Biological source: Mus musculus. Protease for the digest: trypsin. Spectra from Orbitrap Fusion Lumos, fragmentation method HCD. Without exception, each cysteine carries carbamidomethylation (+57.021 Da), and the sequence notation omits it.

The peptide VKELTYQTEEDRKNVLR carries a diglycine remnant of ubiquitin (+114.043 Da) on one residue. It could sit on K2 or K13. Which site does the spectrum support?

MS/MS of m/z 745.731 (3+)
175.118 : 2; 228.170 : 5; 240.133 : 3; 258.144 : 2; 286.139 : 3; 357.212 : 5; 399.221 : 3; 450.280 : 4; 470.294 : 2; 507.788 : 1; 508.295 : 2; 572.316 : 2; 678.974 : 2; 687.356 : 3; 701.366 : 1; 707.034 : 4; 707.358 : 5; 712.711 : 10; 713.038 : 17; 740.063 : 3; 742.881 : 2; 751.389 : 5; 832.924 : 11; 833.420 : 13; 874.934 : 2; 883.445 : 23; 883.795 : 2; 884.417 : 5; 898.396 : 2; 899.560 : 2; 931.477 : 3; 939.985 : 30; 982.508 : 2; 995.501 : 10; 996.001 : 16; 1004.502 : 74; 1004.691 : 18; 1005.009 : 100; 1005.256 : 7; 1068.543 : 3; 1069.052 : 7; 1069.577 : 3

VKELTYQTEEDRK[+114.0429]NVLR, with K13 as the site. Ion(s) y13^2+ at 883.445, y14^2+ at 939.985 and y15^2+ at 1004.502: match for K13, no match for K2.

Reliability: firm
Fragment matches: 1005.009 (y15^2+ isotope), 1004.502 (y15^2+), 939.985 (y14^2+), 883.445 (y13^2+), 996.001 (y15-NH3^2+), 833.420 (y12^2+ isotope), 832.924 (y12^2+), 995.501 (y15-H2O^2+), 1069.052 (y16^2+ isotope), 228.170 (b2), 357.212 (b3), 751.389 (y11^2+), 450.280 (y6^2+), 1068.543 (y16^2+), 740.063 (precursor-NH3^3+), 687.356 (y10^2+), 931.477 (y14-NH3^2+), 240.133 (internal KE-H2O), 175.118 (y1), 899.560 (y6), 874.934 (y13-NH3^2+), 470.294 (b4), 572.316 (y8^2+), 258.144 (internal KE), 742.881 (y11-NH3^2+), 507.788 (y7^2+)